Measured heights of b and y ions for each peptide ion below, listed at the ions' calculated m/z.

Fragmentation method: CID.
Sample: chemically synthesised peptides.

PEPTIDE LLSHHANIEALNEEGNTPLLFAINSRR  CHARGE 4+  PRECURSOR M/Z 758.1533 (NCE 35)
296.168	10	b8(3+)
314.207	20	b3
326.194	10	y8(3+)
358.712	10	y6(2+)
387.206	50	b7(2+)
400.556	10	b11(3+)
429.923	40	y11(3+)
443.748	110	b8(2+)
488.788	20	y8(2+)
508.270	260	b9(2+)
524.599	10	b14(3+)
529.958	40	y14(3+)
543.788	460	b10(2+)
545.330	40	y9(2+)
581.620	10	b16(3+)
588.325	20	b5
593.856	90	y10(2+)
600.330	330	b11(2+)
610.987	100	y16(3+)
615.303	20	b17(3+)
644.380	140	y11(2+)
645.379	70	y5
647.654	20	b18(3+)
648.681	130	y17(3+)
657.352	400	b12(2+)
659.362	60	b6
672.360	90	y18(3+)
685.348	40	b19(3+)
701.402	240	y12(2+)
715.375	40	y19(3+)
716.416	60	y6
721.873	739	b13(2+)
723.043	250	b20(3+)
729.912	999	y13(2+)
772.066	20	b21(3+)
773.405	80	b7
786.394	340	b14(2+)
791.084	20	y21(3+)
794.434	959	y14(2+)
795.745	360	b22(3+)
814.905	70	b15(2+)
833.439	20	b23(3+)
858.955	739	y15(2+)
860.449	350	y23(3+)
863.485	50	y7
871.926	30	b16(2+)
886.489	80	b8
900.464	70	b25(3+)
915.977	979	y16(2+)
922.450	80	b17(2+)
935.146	140	y25(3+)
952.498	30	b26(3+)
970.977	20	b18(2+)
972.518	180	y17(2+)
976.569	20	y8
1008.037	150	y18(2+)
1015.532	100	b9
1072.558	50	y19(2+)
1086.569	120	b10
1089.653	20	y9
1199.653	90	b11

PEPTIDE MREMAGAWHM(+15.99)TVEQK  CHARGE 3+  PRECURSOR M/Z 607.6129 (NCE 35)
275.171	133	y2
404.214	100	y3
444.716	200	y7(2+)
503.282	33	y4
535.737	300	b9(2+)
537.755	100	y8(2+)
601.785	166	y10(2+)
637.303	33	y11(2+)
659.778	133	b11(2+)
676.291	33	b6
709.312	166	b12(2+)
747.328	266	b7
751.365	266	y6
767.345	33	y13(2+)
773.834	999	b13(2+)
837.863	433	b14(2+)
888.424	133	y7
933.407	366	b8
1070.466	67	b9

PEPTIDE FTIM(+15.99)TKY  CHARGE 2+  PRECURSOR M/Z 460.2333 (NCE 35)
182.081	506	y1
249.123	382	b2
310.176	49	y2
336.175	197	y5(2+)
362.207	37	b3
369.696	234	b6(2+)
386.699	37	y6(2+)
411.224	160	y3
509.243	136	b4
558.259	296	y4
610.291	111	b5
671.343	999	y5
738.385	703	b6
772.391	160	y6

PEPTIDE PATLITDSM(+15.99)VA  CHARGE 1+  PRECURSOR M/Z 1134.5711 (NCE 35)
383.229	40	b4
423.191	10	y4
496.313	140	b5
597.361	90	b6
639.265	80	y6
712.388	440	b7
752.349	50	y7
799.420	140	b8
865.434	40	y8
946.455	260	b9
966.481	30	y9
1045.523	999	b10

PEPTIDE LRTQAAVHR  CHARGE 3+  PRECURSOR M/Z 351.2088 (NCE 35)
156.593	111	y2(2+)
175.119	111	y1
206.127	166	y3(2+)
241.645	194	y4(2+)
250.153	55	b4(2+)
270.192	28	b2
277.164	222	y5(2+)
285.672	278	b5(2+)
312.178	833	y2
321.190	333	b6(2+)
371.240	55	b3
391.717	55	y7(2+)
411.246	999	y3
439.254	83	b8(2+)
469.768	83	y8(2+)
482.283	472	y4
499.299	194	b4
553.320	111	y5
570.336	333	b5
641.373	250	b6
740.441	55	b7

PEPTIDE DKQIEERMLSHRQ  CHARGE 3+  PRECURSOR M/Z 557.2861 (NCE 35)
243.140	20	b4(2+)
244.129	160	b2
303.178	20	y2
320.680	10	y5(2+)
372.188	80	b3
386.200	40	y6(2+)
440.236	50	y3
450.233	60	b7(2+)
464.251	180	y7(2+)
485.272	50	b4
515.753	80	b8(2+)
527.268	170	y4
528.772	729	y8(2+)
572.295	30	b9(2+)
593.293	260	y9(2+)
614.314	90	b5
615.811	30	b10(2+)
640.353	100	y5
649.835	729	y10(2+)
684.340	40	b11(2+)
713.865	999	y11(2+)
743.357	30	b6
762.391	240	b12(2+)
771.393	80	y6

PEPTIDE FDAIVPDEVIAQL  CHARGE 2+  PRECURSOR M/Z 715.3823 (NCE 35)
260.160	20	y2
331.198	20	y3
334.140	30	b3
444.282	30	y4
447.224	70	b4
543.350	20	y5
546.292	549	b5
643.345	10	b6
672.393	50	y6
884.472	999	y8
887.415	30	b8
983.541	100	y9
986.483	50	b9
1099.567	60	b10
1167.662	10	y11
1170.604	60	b11

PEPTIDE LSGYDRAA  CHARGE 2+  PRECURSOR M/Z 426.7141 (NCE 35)
201.123	360	b2
258.145	10	b3
317.193	50	y3
326.656	40	y6(2+)
346.672	20	b6(2+)
370.172	210	y7(2+)
382.190	110	b7(2+)
421.208	90	b4
432.220	90	y4
536.235	30	b5
595.283	70	y5
652.305	999	y6
692.336	10	b6
739.337	260	y7

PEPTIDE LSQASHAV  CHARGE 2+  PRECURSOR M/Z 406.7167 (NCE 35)
118.086	21	y1
189.123	84	y2
201.123	421	b2
207.111	21	y4(2+)
306.659	778	y6(2+)
312.659	147	b6(2+)
326.182	116	y3
329.182	999	b3
348.177	379	b7(2+)
350.175	179	y7(2+)
400.219	988	b4
413.214	210	y4
484.251	736	y5
487.251	42	b5
612.310	967	y6
624.310	53	b6
695.347	126	b7
699.342	305	y7

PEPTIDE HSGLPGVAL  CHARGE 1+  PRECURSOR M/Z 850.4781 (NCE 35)
282.120	30	b3
395.204	310	b4
456.282	999	y5
492.257	20	b5
549.278	70	b6
569.366	70	y6
626.387	40	y7
648.346	659	b7
713.419	40	y8
719.383	549	b8

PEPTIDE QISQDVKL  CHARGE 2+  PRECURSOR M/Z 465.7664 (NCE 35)
260.197	999	y2
359.265	500	y3
400.219	500	b7(2+)
689.383	500	y6